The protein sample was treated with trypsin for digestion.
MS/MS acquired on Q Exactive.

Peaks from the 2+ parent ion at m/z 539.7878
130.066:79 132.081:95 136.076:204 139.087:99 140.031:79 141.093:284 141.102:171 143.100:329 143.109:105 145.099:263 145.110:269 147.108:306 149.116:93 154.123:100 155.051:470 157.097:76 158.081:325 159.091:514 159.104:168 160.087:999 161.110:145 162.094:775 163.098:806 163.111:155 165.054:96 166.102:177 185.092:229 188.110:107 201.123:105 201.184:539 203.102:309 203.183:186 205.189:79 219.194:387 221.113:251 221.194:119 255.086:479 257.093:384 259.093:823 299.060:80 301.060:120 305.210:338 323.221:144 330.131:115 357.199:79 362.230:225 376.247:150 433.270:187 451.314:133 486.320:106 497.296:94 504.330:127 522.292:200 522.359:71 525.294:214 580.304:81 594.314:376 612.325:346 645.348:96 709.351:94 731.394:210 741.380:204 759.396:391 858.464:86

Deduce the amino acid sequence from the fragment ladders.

The precursor has m/z 539.7878 and charge 2+, which gives a neutral mass of 1077.561 Da.

b series from the N-terminal end, starting value H+ (1.007):
b1 362.230: +361.223 = G with the terminal +304.21
b2 525.294: +163.064 = Y
b3 612.325: +87.031 = S
b4 759.396: +147.071 = F
b5 858.464: +99.068 = V
From the last b ion to the whole peptide (MH+, less water): 202.09 = a gap (could be A + M, or T + T, in either order)

These singly charged ions give only part of the sequence: (itraq8)-GYSFV[202.09 Da].

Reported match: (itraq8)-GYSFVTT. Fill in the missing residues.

202.09 = TT (calculated 202.095)
Its calculated mass is 1077.565 Da, and the precursor gives 1077.561.

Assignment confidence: 95%
Fragment annotation: Imm-Y at 136.076 | y2-H2O at 203.102 | y2 at 221.113 | tag ion at 305.210 | b1 at 362.230 | a2 at 497.296 | b2 at 525.294 | b3-H2O at 594.314 | b3 at 612.325 | a4 at 731.394 | b4-H2O at 741.380 | b4 at 759.396 | b5 at 858.464